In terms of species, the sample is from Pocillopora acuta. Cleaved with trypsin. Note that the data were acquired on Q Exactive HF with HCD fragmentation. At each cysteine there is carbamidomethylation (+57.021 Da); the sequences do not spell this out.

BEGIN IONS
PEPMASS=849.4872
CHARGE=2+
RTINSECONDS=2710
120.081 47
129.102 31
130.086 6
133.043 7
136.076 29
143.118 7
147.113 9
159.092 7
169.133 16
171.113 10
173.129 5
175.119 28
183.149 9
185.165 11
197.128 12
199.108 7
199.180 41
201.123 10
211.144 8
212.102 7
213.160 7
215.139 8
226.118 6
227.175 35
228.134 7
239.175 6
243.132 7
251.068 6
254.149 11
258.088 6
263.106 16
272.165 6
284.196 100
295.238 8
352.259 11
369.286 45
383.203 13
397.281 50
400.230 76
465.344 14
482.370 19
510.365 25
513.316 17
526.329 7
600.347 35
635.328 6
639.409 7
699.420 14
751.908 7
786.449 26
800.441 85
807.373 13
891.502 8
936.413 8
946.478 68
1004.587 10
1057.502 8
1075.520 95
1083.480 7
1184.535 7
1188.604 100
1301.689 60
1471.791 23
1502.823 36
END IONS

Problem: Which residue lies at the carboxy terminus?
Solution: Arginine (R).

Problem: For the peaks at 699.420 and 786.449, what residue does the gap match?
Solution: The gap is 87.029, which matches serine (S), residue mass 87.032.

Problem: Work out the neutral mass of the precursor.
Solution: By the relation M = (m/z − 1.00728) × 2, M is 1696.960 Da.

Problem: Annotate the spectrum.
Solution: {"immonium C(cam)": 133.043, "internal LG-28": 143.118, "internal LG": 171.113, "internal SL-28": 173.129, "y1": 175.119, "internal LP-28": 183.149, "a2": 199.180, "internal SL": 201.123, "internal LP": 211.144, "internal LE-28": 215.139, "internal PQ": 226.118, "b2": 227.175, "internal LE": 243.132, "b3": 284.196, "a4": 369.286, "y3-17": 383.203, "b4": 397.281, "y3": 400.230, "a5": 482.370, "b5": 510.365, "y4": 513.316, "y5": 600.347, "y6": 699.420, "y7": 786.449, "y8": 946.478, "y9-18": 1057.502, "y9": 1075.520, "y10": 1188.604, "y11": 1301.689, "y13": 1471.791}

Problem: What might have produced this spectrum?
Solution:
* LLGLLLECSVSLPQR	0.99

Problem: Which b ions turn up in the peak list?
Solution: b2, b3, b4 and b5.

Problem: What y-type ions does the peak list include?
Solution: y1, y3, y4, y5, y6, y7, y8, y9, y10, y11 and y13.

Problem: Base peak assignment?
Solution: Ion: y10. m/z: 1188.604. Corresponds to the last 10 residues (LECSVSLPQR), charge 1+.